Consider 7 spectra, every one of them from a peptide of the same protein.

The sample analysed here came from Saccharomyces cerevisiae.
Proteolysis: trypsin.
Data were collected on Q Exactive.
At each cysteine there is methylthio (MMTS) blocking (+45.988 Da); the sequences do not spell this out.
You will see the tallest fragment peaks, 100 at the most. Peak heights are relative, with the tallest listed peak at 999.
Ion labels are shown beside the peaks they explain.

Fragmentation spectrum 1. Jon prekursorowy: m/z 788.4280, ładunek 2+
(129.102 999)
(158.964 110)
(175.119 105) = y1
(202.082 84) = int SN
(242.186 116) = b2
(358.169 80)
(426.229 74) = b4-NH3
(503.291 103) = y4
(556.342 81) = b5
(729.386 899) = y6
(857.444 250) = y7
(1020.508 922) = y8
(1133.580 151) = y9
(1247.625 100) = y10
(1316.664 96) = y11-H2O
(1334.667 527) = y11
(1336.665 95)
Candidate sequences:
1. LKSNIYQPESLQR | almost certain

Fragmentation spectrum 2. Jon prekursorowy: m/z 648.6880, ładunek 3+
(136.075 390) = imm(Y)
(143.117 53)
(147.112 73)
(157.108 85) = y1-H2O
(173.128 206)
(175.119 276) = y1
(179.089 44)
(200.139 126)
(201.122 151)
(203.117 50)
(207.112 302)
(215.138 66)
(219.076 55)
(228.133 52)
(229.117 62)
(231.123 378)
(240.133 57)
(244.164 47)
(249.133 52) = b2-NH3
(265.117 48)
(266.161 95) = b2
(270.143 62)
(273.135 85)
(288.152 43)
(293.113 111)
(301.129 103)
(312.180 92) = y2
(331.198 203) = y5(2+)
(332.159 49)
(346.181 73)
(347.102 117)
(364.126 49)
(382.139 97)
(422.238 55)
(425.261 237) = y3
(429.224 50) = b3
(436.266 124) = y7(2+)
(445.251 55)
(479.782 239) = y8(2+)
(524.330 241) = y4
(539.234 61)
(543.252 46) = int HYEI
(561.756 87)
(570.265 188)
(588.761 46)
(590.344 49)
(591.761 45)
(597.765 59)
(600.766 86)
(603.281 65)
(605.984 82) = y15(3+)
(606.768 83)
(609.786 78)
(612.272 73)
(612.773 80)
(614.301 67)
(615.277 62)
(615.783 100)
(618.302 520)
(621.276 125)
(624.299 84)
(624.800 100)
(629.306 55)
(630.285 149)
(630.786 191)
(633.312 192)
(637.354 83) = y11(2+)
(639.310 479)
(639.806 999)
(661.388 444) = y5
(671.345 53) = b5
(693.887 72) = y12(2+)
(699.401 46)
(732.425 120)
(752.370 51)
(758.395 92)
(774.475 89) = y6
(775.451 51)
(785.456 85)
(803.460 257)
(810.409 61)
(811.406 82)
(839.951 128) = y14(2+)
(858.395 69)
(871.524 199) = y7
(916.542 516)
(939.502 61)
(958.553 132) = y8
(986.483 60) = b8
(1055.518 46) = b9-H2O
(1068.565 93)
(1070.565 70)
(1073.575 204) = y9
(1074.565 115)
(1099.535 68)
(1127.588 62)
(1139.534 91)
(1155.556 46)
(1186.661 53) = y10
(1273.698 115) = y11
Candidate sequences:
1. KHYEISIDSPIHVLHR | almost certain

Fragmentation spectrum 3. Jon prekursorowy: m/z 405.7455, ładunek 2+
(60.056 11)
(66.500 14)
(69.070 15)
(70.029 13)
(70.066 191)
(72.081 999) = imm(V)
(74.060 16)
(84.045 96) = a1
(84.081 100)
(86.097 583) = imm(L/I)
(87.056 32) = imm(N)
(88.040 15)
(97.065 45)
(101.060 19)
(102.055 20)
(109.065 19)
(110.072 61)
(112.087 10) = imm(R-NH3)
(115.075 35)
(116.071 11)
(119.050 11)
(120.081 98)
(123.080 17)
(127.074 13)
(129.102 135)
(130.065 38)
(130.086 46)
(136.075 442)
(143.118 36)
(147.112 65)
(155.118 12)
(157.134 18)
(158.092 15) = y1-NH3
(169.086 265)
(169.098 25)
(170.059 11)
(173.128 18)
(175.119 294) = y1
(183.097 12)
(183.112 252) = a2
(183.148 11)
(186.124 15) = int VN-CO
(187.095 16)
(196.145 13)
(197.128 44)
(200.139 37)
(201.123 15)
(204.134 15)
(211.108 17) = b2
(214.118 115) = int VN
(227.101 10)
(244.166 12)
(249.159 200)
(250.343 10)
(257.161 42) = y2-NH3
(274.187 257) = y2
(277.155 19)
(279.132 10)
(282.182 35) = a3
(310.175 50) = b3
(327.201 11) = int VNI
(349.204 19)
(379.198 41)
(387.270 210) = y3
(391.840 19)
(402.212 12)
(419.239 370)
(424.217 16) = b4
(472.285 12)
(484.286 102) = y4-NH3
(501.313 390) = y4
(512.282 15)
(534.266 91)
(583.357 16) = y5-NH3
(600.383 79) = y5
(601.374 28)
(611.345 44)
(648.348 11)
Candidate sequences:
1. (-17.03)-QVVNIVR | almost certain

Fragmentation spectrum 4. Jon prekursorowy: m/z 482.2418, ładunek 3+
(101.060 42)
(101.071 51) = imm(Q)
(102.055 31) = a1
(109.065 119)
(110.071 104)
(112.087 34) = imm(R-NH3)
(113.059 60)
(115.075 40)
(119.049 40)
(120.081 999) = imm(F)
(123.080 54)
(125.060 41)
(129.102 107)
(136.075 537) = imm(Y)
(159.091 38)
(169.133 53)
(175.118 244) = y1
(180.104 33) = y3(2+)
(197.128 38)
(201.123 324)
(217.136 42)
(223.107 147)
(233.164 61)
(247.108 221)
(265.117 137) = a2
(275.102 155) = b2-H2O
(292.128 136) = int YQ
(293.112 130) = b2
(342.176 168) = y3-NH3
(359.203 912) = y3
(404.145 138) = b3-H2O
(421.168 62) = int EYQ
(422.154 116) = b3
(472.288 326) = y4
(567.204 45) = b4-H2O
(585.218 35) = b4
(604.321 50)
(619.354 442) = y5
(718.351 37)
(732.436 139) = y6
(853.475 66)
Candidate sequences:
1. EYEYQIFIPSR | almost certain

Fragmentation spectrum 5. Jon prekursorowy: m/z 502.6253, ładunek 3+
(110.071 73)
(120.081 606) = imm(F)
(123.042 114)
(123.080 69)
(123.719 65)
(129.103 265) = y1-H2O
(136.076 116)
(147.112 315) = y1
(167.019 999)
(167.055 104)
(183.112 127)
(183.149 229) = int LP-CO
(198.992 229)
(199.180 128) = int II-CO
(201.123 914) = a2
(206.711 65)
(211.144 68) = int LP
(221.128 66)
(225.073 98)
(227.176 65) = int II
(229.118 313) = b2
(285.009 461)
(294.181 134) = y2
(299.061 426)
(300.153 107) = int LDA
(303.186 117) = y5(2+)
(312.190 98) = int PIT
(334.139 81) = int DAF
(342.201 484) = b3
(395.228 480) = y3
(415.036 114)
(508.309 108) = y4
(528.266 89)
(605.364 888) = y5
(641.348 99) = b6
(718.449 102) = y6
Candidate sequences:
1. DIILDAFLPITFK | almost certain

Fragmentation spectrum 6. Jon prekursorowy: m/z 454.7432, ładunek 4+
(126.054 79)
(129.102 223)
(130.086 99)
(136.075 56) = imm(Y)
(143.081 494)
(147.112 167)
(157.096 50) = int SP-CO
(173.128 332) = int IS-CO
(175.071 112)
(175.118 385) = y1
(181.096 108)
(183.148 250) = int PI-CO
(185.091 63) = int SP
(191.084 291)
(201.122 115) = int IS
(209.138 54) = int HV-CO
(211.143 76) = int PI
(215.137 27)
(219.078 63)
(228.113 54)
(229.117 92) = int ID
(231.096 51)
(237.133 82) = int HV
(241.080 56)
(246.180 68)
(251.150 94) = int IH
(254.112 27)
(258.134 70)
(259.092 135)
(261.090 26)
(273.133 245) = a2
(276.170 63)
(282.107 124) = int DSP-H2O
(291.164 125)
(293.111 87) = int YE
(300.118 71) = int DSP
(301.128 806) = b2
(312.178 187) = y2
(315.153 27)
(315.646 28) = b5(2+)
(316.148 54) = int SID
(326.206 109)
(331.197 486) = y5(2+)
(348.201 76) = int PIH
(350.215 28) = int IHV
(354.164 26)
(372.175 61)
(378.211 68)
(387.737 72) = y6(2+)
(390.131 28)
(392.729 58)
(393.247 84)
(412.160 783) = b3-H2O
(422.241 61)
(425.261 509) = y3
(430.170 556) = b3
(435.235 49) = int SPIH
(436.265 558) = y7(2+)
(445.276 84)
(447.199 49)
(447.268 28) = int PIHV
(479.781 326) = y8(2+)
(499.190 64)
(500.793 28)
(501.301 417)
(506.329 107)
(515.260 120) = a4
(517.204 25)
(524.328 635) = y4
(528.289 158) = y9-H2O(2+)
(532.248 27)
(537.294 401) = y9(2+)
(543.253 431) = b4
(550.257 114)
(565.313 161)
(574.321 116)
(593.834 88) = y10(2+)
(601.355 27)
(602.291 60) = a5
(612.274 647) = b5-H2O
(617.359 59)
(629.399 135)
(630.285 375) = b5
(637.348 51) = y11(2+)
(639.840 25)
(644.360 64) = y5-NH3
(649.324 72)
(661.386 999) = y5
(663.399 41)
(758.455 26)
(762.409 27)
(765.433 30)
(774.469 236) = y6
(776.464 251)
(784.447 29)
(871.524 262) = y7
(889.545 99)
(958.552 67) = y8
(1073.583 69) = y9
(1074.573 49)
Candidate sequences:
1. HYEISIDSPIHVLHR | almost certain

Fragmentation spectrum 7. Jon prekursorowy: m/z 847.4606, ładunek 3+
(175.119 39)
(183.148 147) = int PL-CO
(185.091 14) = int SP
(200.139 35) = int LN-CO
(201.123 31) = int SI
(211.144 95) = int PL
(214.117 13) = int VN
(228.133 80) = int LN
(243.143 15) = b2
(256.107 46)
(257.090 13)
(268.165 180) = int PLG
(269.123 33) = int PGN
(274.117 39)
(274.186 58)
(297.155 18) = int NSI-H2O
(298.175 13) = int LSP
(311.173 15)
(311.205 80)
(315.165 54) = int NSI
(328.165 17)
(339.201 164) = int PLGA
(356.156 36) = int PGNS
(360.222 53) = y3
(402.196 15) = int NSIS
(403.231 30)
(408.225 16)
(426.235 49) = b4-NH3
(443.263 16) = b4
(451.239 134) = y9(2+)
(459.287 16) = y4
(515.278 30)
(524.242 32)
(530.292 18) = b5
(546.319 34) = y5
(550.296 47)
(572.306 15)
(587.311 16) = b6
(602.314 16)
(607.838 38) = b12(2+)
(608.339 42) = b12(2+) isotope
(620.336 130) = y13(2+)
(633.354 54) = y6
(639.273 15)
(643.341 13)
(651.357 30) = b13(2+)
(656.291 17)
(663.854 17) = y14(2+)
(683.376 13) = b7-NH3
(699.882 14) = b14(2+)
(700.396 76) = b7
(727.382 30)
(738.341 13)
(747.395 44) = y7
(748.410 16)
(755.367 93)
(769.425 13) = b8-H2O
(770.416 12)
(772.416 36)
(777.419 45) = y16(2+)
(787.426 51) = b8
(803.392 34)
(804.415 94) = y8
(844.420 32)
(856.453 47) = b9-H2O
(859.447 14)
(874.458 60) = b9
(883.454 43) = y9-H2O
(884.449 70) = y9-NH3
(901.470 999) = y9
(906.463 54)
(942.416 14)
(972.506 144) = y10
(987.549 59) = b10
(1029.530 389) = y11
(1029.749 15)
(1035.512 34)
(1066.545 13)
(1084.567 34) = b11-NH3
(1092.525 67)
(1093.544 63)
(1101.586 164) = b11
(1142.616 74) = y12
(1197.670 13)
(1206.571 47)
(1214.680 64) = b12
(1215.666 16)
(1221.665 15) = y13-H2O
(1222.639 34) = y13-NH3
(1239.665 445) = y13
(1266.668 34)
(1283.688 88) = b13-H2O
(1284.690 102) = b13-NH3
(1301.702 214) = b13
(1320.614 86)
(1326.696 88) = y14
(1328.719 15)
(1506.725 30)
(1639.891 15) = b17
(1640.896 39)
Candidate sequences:
1. KNSISGLSSLNLSPLGAPGNSSVNVK | almost certain

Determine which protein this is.
Arrestin-related trafficking adapter 3 (ALY2, P47029).

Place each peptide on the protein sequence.
KNSISGLSSLNLSPLGAPGNSSVNVK (164-189), QVVNIVR (335-341), DIILDAFLPITFK (374-386), EYEYQIFIPSR (465-475), KHYEISIDSPIHVLHR (512-527), HYEISIDSPIHVLHR (513-527), LKSNIYQPESLQR (630-642).

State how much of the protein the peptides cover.
86 of 1046 residues, which is 8%.